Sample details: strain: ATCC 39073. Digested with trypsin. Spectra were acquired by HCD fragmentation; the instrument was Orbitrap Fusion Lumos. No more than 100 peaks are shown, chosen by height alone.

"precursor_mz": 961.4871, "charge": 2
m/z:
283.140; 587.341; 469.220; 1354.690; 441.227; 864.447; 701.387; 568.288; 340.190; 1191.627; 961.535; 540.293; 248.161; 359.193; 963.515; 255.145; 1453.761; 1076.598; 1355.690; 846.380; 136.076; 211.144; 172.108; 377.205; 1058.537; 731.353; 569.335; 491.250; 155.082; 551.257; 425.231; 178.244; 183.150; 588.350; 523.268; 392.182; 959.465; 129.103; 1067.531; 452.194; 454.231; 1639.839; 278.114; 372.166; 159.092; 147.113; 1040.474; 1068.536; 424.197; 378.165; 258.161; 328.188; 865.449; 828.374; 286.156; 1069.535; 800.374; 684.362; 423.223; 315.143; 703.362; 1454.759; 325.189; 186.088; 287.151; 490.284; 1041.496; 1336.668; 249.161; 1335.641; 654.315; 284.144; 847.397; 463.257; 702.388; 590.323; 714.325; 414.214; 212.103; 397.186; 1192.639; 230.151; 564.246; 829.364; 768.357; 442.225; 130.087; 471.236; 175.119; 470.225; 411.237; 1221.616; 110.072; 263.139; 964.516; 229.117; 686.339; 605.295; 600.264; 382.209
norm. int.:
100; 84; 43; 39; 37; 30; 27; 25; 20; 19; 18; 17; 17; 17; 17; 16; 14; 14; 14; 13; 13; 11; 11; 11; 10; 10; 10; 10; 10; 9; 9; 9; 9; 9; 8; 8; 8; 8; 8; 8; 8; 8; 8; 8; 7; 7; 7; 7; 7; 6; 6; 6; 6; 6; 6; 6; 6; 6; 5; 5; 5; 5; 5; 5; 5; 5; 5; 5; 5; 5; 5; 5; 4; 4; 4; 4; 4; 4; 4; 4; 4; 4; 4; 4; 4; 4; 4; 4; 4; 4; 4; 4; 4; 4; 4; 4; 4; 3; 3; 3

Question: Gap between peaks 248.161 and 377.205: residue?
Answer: The residue mass of glutamate (E) is 129.043, which matches the gap of 129.044.

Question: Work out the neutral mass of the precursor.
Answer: Neutral mass = 2 × (m/z − 1.00728) = 1920.960 Da.

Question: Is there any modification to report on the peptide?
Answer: No modification to report.

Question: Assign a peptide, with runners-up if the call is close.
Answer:
1. PGQWVYDLVYNPLETK (confidence 99%)

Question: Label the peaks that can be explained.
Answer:
283.140 → b3
587.341 → y5
469.220 → b4
1354.690 → y11
441.227 → a4
864.447 → y7
701.387 → y6
568.288 → b5
340.190 → internal PLE
1191.627 → y10
540.293 → a5
248.161 → y2
359.193 → y3-H2O
963.515 → y8
255.145 → a3
1453.761 → y12
1076.598 → y9
1355.690 → y11 isotope
846.380 → b7
136.076 → immonium Y
211.144 → internal PL
377.205 → y3
1058.537 → b9
731.353 → b6
569.335 → y5-H2O
491.250 → internal VYDL
155.082 → b2
551.257 → b5-NH3
183.150 → internal PL-CO
392.182 → internal YDL
959.465 → b8
129.103 → y1-H2O
452.194 → b4-NH3
454.231 → internal NPLE
1639.839 → y13
278.114 → internal YN
372.166 → internal GQW
159.092 → immonium W
147.113 → y1
378.165 → internal VYD
258.161 → internal WV-CO
328.188 → internal DLV
865.449 → y7 isotope
828.374 → b7-H2O
286.156 → internal WV
684.362 → y6-NH3
315.143 → internal QW
703.362 → a6
1454.759 → y12 isotope
325.189 → internal NPL
186.088 → internal GQ
287.151 → internal QW-CO
490.284 → y4
1041.496 → b9-NH3
1335.641 → b11
284.144 → b3 isotope
702.388 → y6 isotope
714.325 → b6-NH3
414.214 → internal QWV
212.103 → internal NP
1192.639 → y10 isotope
230.151 → y2-H2O
564.246 → internal WVYD
130.087 → y1-NH3
471.236 → internal GQWV
470.225 → b4 isotope
263.139 → internal VY
964.516 → y8 isotope
229.117 → internal DL

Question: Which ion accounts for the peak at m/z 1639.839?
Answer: The signal at m/z 1639.839 is annotated y13: the last 13 residues (WVYDLVYNPLETK), charge 1+.

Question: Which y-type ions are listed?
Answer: y1, y2, y3, y4, y5, y6, y7, y8, y9, y10, y11, y12 and y13.

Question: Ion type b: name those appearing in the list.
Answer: b2, b3, b4, b5, b6, b7, b8, b9 and b11.